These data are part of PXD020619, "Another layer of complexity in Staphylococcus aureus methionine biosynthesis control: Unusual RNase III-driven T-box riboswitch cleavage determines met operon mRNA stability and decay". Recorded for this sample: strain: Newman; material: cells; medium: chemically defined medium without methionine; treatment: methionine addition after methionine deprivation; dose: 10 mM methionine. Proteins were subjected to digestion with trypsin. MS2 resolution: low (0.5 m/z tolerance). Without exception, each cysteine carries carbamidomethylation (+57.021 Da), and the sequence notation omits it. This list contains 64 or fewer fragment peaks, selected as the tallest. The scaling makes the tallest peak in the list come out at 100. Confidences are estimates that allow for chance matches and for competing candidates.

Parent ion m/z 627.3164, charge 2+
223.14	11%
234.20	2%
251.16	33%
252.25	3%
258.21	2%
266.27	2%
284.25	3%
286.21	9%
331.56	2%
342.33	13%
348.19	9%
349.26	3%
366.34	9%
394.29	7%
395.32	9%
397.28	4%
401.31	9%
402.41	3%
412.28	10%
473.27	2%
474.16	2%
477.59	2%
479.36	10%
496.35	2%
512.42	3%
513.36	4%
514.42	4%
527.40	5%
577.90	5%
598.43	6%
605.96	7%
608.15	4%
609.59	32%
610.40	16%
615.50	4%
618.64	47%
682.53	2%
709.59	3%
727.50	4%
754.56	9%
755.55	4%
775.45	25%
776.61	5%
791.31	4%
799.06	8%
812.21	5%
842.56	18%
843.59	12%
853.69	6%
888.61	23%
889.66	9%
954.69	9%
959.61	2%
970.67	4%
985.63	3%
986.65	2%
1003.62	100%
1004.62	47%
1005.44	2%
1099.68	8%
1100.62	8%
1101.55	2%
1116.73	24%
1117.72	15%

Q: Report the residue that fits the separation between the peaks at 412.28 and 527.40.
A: It works out to 115.12, which fits aspartate (D) (residue mass 115.03).

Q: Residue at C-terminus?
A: Residue: lysine (K).

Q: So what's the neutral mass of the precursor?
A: A neutral mass of 1252.618 Da follows from (m/z − 1.00728) × 2.

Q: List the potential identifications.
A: HLDLFTDQEK[Label:13C(6)15N(2)] - confident

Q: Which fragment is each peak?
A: 223.14 a2 | 251.16 b2 | 266.27 y2-H2O | 284.25 y2 | 348.19 b3-H2O | 366.34 b3 | 394.29 y3-H2O | 395.32 y3-NH3 | 412.28 y3 | 479.36 b4 | 527.40 y4 | 598.43 a5 | 618.64 parent-H2O^2 | 709.59 b6-H2O | 727.50 b6 | 775.45 y6 | 776.61 y6 13C | 842.56 b7 | 843.59 b7 13C | 888.61 y7 | 889.66 y7 13C | 970.67 b8 | 985.63 y8-H2O | 1003.62 y8 | 1004.62 y8 13C | 1099.68 b9 | 1116.73 y9 | 1117.72 y9 13C

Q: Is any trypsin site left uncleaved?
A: Zero missed sites.

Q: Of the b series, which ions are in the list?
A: b2, b3, b4, b6, b7, b8 and b9.

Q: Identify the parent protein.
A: Alkylhydroperoxidase AhpD family protein (NWMN_2371, A0A0H3KIR5), residues 75 to 84.